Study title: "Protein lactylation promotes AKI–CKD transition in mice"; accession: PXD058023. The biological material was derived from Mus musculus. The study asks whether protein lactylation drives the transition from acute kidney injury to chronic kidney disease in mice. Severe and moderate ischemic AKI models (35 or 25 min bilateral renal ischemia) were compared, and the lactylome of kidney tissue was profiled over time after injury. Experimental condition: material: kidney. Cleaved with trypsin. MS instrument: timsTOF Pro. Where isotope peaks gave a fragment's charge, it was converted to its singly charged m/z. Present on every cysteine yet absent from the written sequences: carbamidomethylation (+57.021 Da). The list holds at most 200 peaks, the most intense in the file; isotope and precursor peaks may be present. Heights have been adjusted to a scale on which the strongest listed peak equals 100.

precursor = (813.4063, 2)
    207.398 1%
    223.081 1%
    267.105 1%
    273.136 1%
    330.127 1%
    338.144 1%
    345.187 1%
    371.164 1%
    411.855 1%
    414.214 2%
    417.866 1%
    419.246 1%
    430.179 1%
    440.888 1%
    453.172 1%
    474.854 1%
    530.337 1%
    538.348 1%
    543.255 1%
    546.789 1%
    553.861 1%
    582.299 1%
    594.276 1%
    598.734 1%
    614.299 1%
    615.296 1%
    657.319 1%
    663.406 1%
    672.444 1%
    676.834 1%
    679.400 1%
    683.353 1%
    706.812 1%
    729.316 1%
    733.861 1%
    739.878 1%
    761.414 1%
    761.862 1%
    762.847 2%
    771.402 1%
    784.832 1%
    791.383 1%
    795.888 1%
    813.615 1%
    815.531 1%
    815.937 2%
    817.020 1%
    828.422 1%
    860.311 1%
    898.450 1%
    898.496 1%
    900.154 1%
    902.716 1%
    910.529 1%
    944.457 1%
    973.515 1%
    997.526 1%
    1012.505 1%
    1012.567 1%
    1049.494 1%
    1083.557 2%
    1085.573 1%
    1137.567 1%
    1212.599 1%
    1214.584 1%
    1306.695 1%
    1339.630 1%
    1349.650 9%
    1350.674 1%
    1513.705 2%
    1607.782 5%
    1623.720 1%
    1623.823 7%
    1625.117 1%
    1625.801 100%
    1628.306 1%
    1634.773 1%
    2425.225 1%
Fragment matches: 419.246 [y3+], 582.299 [y4+], 683.353 [y5+], 1012.505 [y7+], 1083.557 [y8+], 1212.599 [y9+], 1349.650 [y10+], 414.214 [b3+], 543.255 [b4+], 614.299 [b5+], 729.316 [b6+], 1625.801 [p+]
Match: LYHEADK[hydroxyisobutyryl]TYMLR (0.40)
Precursor neutral mass: 1624.798 Da